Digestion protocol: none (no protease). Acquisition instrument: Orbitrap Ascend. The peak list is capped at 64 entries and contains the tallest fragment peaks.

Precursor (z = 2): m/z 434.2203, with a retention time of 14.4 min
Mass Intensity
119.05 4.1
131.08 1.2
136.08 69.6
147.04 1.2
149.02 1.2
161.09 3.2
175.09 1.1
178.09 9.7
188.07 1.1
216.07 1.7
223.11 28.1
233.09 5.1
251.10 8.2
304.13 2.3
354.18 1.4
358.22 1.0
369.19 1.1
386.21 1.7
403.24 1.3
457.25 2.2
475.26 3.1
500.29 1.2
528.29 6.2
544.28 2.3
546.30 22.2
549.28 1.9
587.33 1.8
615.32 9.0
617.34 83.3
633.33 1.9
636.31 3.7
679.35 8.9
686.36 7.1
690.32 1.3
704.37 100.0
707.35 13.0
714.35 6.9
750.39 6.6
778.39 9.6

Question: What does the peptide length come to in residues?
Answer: It contains 9 residues.

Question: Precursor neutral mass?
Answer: M = (m/z − 1.00728) × 2 = 866.426 Da.

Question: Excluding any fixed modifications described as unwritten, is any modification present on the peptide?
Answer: None to report.

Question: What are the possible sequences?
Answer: YSAARSAAA (very strong, 99%)

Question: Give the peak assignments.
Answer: [(161.09, "y2"), (475.26, "y5"), (546.30, "y6"), (617.34, "y7"), (704.37, "y8"), (251.10, "b2"), (549.28, "b5"), (636.31, "b6"), (707.35, "b7"), (354.18, "b7^2+"), (778.39, "b8"), (457.25, "y5-H2O"), (528.29, "y6-H2O"), (686.36, "y8-H2O"), (233.09, "b2-H2O"), (304.13, "b3-H2O"), (690.32, "b7-NH3"), (223.11, "a2"), (679.35, "a7"), (750.39, "a8"), (386.21, "internal SAAR"), (136.08, "imm Y")]

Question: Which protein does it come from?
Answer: Claudin-4 (CLDN4, O14493), residues 197 to 205.